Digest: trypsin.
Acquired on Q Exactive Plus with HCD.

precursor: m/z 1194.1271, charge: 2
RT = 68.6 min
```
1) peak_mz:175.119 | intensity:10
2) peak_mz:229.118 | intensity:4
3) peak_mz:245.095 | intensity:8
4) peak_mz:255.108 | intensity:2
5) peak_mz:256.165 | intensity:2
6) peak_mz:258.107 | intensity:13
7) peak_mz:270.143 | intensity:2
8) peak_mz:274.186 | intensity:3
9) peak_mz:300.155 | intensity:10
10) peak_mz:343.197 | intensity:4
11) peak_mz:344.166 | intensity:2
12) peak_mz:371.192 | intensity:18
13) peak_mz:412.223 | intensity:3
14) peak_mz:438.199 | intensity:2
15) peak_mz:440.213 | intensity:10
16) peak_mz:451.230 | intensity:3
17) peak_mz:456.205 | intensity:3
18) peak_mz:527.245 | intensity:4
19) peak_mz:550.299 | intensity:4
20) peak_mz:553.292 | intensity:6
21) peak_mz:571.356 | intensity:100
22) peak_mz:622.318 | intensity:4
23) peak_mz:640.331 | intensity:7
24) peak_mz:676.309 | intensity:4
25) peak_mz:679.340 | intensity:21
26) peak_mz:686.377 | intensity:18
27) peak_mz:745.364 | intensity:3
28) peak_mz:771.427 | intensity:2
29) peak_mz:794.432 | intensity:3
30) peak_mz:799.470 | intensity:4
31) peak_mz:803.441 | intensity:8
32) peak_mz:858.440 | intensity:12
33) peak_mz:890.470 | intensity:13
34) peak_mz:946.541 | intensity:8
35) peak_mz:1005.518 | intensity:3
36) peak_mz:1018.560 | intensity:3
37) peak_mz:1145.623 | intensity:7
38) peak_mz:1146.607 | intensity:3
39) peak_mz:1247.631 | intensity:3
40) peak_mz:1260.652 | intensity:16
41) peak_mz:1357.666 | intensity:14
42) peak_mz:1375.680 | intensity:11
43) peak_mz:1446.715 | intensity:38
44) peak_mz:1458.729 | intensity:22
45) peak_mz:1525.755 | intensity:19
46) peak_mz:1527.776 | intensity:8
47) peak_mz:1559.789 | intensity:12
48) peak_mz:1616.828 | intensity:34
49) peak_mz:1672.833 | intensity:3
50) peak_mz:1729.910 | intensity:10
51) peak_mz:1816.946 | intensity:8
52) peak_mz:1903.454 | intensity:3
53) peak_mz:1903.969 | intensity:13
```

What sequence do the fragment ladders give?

Precursor m/z = 1194.1271, charge = 2+, neutral mass = 2386.240 Da.

y ladder, read from the C-terminal end, beginning with water plus a proton (19.018):
y1 175.119: +156.101 = R
y2 274.186: +99.067 = V
y? 571.356: +297.170 = residues left unassigned
y? 686.377: +115.021 = D
y? 799.470: +113.093 = L/I
y? 946.541: +147.071 = F
y? 1145.623: +199.082 = a gap that fits A + Q (order open)
y? 1260.652: +115.029 = D
y? 1375.680: +115.028 = D
y? 1446.715: +71.035 = A
y? 1559.789: +113.074 = L/I
y? 1616.828: +57.039 = G
y? 1729.910: +113.082 = L/I
y? 1816.946: +87.036 = S
y? 1903.969: +87.023 = S
Gap from the last y ion to MH+: 483.28 = residues left unassigned

b ions read from the N-terminal end; the starting point is a proton (1.007):
b2 229.118: +228.111 = a gap that fits D + L/I, or E + V, or M + P (order open)
b3 300.155: +71.037 = A
b4 371.192: +71.037 = A
b? 771.427: +400.235 = residues left unassigned

From b 371.192, y 1903.969 and the neutral mass: 113.09 = L/I

The steps fix [228.111 Da]AALSSLGLADD[199.082 Da]FLD[297.170 Da]VR, where a mass stands for residues that they leave open. Read L as L or I.

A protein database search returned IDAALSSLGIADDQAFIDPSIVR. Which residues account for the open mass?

Gap 228.111 -> ID (228.111)
Gap 199.082 -> QA (199.096)
Gap 297.170 -> PSI (297.169)
Whole peptide: calculated 2386.238 Da, measured 2386.240.

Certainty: very high, 99%
Peak labels: y(5) (571.356), y(13) (1446.715), y(15) (1616.828), y(12)-H2O 2+ (679.340), b(4) (371.192), y(6) (686.377), y(11) (1260.652), y(12)-H2O (1357.666), y(18) (1903.969), int DAA (258.107), y(14) (1559.789), y(12) (1375.680), y(1) (175.119), b(3) (300.155), y(16) (1729.910), y(17) (1816.946), y(8) (946.541), b(7)-H2O (640.331), y(10) (1145.623), b(6)-H2O (553.292), a(4) (343.197), b(2) (229.118), y(7) (799.470), y(11)-NH3 2+ (622.318), y(2) (274.186), b(8) (771.427), int AAL (256.165)